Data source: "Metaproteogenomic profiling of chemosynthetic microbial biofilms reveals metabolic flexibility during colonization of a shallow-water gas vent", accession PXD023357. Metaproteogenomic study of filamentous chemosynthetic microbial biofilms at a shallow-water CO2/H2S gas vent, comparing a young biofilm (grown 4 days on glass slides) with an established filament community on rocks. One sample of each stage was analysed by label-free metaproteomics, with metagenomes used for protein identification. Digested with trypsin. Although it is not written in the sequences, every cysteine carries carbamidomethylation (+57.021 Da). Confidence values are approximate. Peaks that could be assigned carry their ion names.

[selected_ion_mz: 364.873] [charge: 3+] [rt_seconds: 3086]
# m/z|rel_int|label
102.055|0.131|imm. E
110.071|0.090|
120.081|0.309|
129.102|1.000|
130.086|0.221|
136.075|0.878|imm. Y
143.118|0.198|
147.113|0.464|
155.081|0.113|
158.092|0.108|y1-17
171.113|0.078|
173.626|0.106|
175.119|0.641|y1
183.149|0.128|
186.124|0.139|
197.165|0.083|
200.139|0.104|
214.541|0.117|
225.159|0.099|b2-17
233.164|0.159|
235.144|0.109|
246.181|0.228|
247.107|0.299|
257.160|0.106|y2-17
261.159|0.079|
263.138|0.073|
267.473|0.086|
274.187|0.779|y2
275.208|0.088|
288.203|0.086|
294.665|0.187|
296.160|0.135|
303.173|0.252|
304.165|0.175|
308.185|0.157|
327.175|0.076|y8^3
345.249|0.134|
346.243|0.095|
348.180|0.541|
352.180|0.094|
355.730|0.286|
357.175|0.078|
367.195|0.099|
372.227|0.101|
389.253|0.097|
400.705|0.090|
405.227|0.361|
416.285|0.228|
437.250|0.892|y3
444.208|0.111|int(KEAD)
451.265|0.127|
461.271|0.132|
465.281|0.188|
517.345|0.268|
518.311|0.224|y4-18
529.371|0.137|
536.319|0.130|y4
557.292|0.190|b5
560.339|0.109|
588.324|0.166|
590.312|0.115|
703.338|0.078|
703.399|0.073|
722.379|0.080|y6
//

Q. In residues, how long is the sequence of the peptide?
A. It has 9 residues.

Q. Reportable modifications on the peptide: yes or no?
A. No, there is none to report.

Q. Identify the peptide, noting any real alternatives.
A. IKEADVYVR
Certainty: 0.98